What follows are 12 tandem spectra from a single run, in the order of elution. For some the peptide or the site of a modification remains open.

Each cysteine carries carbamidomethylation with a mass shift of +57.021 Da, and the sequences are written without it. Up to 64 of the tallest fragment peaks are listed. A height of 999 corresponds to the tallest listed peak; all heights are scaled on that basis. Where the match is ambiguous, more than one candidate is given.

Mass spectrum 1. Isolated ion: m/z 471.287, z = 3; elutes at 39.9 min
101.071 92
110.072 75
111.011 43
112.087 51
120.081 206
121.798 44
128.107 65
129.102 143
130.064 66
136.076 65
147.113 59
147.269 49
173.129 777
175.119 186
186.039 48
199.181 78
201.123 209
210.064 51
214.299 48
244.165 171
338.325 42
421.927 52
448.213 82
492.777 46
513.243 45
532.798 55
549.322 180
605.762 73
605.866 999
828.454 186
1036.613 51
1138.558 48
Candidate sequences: {"TVILRPGLISGER selected as M+1": "high, 99%"}
Elemental formula: C62H111N19O18; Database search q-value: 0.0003; Measured neutral mass: 1410.839 Da (M+1 peak)
Peak identities:
immonium R-NH3 112.087
a2 173.129
y1 175.119
b2 201.123
y4 448.213
y9++ 492.777
y10++ 549.322
y11++ 605.866
y8 828.454

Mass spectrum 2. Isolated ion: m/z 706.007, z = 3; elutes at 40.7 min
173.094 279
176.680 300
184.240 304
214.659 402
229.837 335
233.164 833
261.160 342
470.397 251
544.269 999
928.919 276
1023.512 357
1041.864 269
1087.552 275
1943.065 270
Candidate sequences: {"LFTAAVQCHPAM(ox)LDPNDAK selected as M+1": "low, 55%", "none of these": "low, 45%"}
Measured neutral mass: 2114.999 Da (M+1 peak)
Peak identities:
a2 233.164
b2 261.160
y5 544.269
y10-CH4SO 1023.512

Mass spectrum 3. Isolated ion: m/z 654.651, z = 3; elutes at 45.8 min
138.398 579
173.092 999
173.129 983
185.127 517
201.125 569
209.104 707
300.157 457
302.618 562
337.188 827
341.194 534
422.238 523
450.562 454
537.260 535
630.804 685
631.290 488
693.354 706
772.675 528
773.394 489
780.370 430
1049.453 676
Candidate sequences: {"EASIEVAHDDVTGVDFQK selected as M+2": "fairly high, 90%"}
Elemental formula: C84H130N22O32; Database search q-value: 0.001; Measured neutral mass: 1960.931 Da (M+2 peak)
Peak identities:
a2 173.092
internal EVA 300.157
y3 422.238
y4 537.260
y11++ 630.804
y6 693.354
y14++ 780.370
b10-H2O 1049.453

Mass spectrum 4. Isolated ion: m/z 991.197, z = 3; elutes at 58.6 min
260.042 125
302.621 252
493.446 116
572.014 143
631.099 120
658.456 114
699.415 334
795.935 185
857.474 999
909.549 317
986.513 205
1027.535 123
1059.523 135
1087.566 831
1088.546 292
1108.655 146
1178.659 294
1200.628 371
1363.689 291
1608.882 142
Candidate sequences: unidentified
Measured neutral mass: 2970.569 Da

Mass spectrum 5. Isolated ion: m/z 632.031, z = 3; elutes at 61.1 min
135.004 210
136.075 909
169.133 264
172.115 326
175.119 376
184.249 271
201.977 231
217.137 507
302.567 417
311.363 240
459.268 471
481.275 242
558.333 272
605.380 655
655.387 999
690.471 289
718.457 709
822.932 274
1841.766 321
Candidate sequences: {"GAHLLLIPSYATPVAAAAR selected as M+2": "fairly high, 90%"}
Elemental formula: C87H142N24O23; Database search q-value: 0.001; Measured neutral mass: 1893.071 Da (M+2 peak)
Peak identities:
immonium Y 136.075
y1 175.119
y5 459.268
internal PVAAAA 481.275
y6 558.333
b6 605.380
y7 655.387
b7 718.457

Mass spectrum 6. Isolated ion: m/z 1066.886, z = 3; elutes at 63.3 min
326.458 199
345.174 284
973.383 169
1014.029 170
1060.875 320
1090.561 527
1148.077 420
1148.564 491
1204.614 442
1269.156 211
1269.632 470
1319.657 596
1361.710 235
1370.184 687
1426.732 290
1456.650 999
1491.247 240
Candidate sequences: {"ITELGFTREEAM(ox)RALDAANGDLDGAIGFLI selected as M+3": "low, 60%", "none of these": "low, 40%"}
Measured neutral mass: 3197.636 Da (M+3 peak)
Peak identities:
y11 1090.561
y12 1204.614
y26++ 1370.184
y27++ 1426.732
y28++ 1491.247

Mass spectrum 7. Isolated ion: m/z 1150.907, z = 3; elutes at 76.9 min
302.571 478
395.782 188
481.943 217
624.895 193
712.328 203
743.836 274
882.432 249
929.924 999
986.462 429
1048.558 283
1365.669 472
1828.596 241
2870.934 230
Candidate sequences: {"RGETHMAVSM(ox)LQEATAEILSTETSATQLSAAAK selected as M+1": "low, 50%", "RGETHM(ox)AVSMLQEATAEILSTETSATQLSAAAK selected as M+1": "very low, 5%", "none of these": "low, 45%"}
Positional isomers that this scan does not fully resolve.
Measured neutral mass: 3449.699 Da (M+1 peak)
Peak identities (best match):
b6 712.328
b13++ 743.836
b8 882.432
b17++ 929.924
b18++ 986.462
y11 1048.558
y14 1365.669

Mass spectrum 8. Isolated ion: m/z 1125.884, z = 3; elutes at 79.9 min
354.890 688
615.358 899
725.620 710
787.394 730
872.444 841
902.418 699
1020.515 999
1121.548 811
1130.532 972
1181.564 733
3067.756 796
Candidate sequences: {"KDLTRPFQEGIDLMVN(deam)GSGWVEDGDGNIVGR": "low, 40%", "KDLTRPFQEGIDLMVNGSGWVEDGDGNIVGR selected as M+1": "very low, 15%", "none of these": "low, 45%"}
Deamidation and a 13C precursor both add about 1 Da.
Measured neutral mass: 3374.630 Da
Peak identities (best match):
y8 787.394
b15++ 872.444
y9 902.418
y11 1130.532

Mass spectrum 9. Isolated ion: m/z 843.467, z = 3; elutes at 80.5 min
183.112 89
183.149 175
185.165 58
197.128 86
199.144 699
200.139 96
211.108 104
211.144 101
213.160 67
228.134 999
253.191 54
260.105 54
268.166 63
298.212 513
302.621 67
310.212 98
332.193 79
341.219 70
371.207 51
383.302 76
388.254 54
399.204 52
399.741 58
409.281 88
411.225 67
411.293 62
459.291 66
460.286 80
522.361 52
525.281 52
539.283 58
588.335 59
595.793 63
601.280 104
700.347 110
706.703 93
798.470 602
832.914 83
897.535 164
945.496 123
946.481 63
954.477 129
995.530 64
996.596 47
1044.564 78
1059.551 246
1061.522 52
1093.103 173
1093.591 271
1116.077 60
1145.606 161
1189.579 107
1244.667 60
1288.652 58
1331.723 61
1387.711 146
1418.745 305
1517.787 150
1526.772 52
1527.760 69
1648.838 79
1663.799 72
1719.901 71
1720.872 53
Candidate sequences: {"INIPVLVLHGDDDQ(deam)VVPIEAAGLK selected as M+2": "fairly high, 85%", "none of these": "very low, 15%"}
Elemental formula: C114H188N28O36; Measured neutral mass: 2527.379 Da (M+2 peak)
Peak identities:
a2 200.139
b2-NH3 211.108
b2 228.134
internal IPV 310.212
b3 341.219
y4 388.254
y8++ 399.741
internal PVLV 409.281
internal PIEA 411.225
y5 459.291
internal PIEAAG 539.283
y6 588.335
y8 798.470
y16++ 832.914
y9 897.535
y19++ 995.530
y10 996.596
y21++ 1093.591
y15 1527.760

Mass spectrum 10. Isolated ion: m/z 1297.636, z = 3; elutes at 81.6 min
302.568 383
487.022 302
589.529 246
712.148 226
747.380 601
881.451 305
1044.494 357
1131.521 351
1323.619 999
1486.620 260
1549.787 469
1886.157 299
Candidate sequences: {"RYEIANPEASPEEIEQGVDNVLLGQEQSFQVTGSR selected as M+1": "low, 60%", "none of these": "low, 40%"}
Measured neutral mass: 3889.886 Da (M+1 peak)
Peak identities:
b6 747.380
y8 881.451
b9 1044.494
b10 1131.521
y12 1323.619
y14 1549.787

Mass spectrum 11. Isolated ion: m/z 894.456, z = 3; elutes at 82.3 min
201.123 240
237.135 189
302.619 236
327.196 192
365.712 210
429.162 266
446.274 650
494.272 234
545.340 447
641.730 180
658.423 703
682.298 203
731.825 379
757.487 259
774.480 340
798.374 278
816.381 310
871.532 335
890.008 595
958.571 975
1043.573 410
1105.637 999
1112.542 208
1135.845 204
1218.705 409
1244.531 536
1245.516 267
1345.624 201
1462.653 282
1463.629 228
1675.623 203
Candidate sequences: {"ETNSERVPSEDFALFSNVLVGTIR selected as M+1": "fairly high, 90%"}
Elemental formula: C117H186N32O40; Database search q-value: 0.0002; Measured neutral mass: 2680.346 Da (M+1 peak)
Peak identities:
internal PSED 429.162
y4 446.274
y5 545.340
y6 658.423
b13++ 731.825
y7 757.487
b7-H2O 798.374
b7 816.381
y8 871.532
y9 958.571
y10 1105.637
y11 1218.705
b11 1244.531
b13 1462.653

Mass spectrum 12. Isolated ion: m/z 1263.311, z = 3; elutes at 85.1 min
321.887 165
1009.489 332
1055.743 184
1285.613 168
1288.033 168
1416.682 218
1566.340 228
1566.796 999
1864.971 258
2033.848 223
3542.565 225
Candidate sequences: {"SASTPLVGEIGPETYSGYIGAGIPLAYIFAETKEER selected as M+1": "low, 60%", "none of these": "low, 40%"}
Measured neutral mass: 3786.911 Da (M+1 peak)
Peak identities:
y8 1009.489
y26++ 1416.682
y13 1566.796
y17 1864.971

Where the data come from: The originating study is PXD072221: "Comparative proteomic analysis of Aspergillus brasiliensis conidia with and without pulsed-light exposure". Organism: Aspergillus brasiliensis CBS 101740. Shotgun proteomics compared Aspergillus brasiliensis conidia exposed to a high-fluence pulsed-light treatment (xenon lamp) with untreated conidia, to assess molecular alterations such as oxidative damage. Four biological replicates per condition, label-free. The sample: strain: CBS 101740; material: conidia; treatment: pulsed light; dose: 1.24 J/cm2. Digest: trypsin. Mass spectrometer: Q Exactive HF.